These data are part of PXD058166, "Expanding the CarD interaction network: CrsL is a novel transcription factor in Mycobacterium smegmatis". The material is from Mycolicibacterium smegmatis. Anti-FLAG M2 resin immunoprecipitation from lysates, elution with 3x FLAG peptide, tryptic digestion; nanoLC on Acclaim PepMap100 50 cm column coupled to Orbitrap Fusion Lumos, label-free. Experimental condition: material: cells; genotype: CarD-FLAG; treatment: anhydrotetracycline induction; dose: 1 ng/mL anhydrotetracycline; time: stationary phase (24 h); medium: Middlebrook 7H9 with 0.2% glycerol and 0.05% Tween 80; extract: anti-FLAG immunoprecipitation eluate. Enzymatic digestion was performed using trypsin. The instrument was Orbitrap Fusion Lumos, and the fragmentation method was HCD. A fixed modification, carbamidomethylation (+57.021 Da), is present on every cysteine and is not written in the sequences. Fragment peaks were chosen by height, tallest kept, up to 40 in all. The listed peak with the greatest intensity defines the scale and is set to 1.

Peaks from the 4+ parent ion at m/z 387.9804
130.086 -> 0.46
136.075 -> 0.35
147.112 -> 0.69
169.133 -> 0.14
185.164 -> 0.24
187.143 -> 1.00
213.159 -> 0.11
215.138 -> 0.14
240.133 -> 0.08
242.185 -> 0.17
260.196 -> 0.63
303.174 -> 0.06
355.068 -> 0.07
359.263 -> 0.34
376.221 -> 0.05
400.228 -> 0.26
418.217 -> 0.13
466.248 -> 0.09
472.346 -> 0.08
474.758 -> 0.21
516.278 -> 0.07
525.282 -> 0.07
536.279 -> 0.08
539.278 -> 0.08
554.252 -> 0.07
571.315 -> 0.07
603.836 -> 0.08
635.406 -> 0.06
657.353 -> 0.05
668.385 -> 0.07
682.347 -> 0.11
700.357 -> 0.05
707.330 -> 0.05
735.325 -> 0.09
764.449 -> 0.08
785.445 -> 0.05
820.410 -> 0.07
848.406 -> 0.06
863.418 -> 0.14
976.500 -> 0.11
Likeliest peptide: TIKGEQKEYLVLK
How sure: near certain
Precursor mass error: +0.1 ppm | Share of listed intensity explained: 68% | From protein: RNA polymerase-binding transcription factor CarD (carD, A0R561) | Observed mass: 1547.892 Da
Assignments:
187.143  a2+
147.112  y1+
260.196  y2+
130.086  y1-NH3+
136.075  Y immonium
359.263  y3+
185.164  LV-CO internal
242.185  y2-H2O+
215.138  b2+
213.159  LV internal
603.836  y10++
539.278  b9++
472.346  y4+
764.449  y6+
635.406  y5+
376.221  YLV internal
785.445  b7+
657.353  b6+